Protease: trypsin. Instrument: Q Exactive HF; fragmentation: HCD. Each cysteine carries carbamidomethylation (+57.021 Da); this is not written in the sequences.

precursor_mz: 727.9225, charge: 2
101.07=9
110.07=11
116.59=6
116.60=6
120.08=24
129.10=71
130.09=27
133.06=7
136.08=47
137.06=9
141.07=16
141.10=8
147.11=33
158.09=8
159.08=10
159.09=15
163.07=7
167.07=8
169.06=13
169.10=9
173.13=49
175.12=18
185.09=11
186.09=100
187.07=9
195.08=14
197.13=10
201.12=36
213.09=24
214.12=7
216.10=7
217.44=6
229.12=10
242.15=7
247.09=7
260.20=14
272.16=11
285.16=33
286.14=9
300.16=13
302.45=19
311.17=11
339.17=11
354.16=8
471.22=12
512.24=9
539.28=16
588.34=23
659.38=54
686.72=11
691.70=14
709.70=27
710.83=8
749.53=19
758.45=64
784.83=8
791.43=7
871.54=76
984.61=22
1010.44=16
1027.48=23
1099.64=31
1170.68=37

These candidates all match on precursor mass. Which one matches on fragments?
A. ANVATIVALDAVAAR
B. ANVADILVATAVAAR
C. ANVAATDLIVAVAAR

Pick B, ANVADILVATAVAAR.

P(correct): 0.99
Peaks accounted for: 175.12 (y1), 588.34 (y6), 659.38 (y7), 758.45 (y8), 871.54 (y9), 984.61 (y10), 1099.64 (y11), 1170.68 (y12), 186.09 (b2), 285.16 (b3), 471.22 (b5), 169.06 (b2-NH3), 339.17 (b4-NH3), 158.09 (a2), 242.15 (int AVA), 272.16 (int VAT), 286.14 (int VAD), 300.16 (int ADI)